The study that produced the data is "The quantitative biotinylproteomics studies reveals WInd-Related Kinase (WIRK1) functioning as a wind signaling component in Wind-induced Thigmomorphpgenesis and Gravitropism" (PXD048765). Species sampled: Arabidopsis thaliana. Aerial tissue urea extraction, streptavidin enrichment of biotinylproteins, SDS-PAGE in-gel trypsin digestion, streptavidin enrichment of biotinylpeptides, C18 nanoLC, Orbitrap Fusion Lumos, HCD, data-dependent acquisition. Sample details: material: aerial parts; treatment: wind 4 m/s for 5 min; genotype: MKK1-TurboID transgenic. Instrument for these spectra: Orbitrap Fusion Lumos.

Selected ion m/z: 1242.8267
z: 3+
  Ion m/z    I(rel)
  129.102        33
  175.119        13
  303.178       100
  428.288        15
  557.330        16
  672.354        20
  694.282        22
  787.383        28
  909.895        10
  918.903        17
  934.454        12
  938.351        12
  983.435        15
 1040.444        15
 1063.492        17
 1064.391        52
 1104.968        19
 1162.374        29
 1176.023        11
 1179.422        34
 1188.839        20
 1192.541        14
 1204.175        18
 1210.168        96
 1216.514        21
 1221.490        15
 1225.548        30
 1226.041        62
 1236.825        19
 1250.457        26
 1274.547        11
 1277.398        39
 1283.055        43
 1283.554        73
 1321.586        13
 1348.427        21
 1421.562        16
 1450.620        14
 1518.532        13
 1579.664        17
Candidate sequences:
- KSVLEDDFEEEEEKEENEGIADGS[+79.9663]EDEM[+15.9949]DQR, probability 0.99
PTMs: phosphorylation on S24 and oxidation on M28
Monoisotopic mass: 3725.4571 Da
Precursor error: +0.3 ppm
Intensity explained: 90%
Species: Arabidopsis thaliana
Observed mass: 3725.458 Da
Fragment ions: 175.119 is y1 +R | 303.178 is y2 +Q | 694.282 is y5 +EM[+15.9949]D | 938.351 is y7 +ED | 1162.374 is y9 +GS[+79.9663] | 1277.398 is y10 +D | 1348.427 is y11 +A | 1518.532 is y13 +GI | 428.288 is b4 | 557.330 is b5 +E | 672.354 is b6 +D | 787.383 is b7 +D | 934.454 is b8 +F | 1063.492 is b9 +E | 1192.541 is b10 +E | 1321.586 is b11 +E | 1450.620 is b12 +E | 1579.664 is b13 +E | 918.903 is b15++ +KE | 983.435 is b16++ +E | 1040.444 is b17++ +N | 1104.968 is b18++ +E | 1225.548 is b21++ +GIA | 1283.055 is b22++ +D | 1064.391 is y9-H3PO4 | 1179.422 is y10-H3PO4 | 1250.457 is y11-H3PO4 | 1421.562 is y24-H3PO4++ | 909.895 is b15-H2O++ | 1274.547 is b22-NH3++ | 1210.168 is prec-H3PO4+++ | 1221.490 is prec-CH4SO+++ | 1236.825 is prec-H2O+++ | 1226.041 is b21++ isotope | 1283.554 is b22++ isotope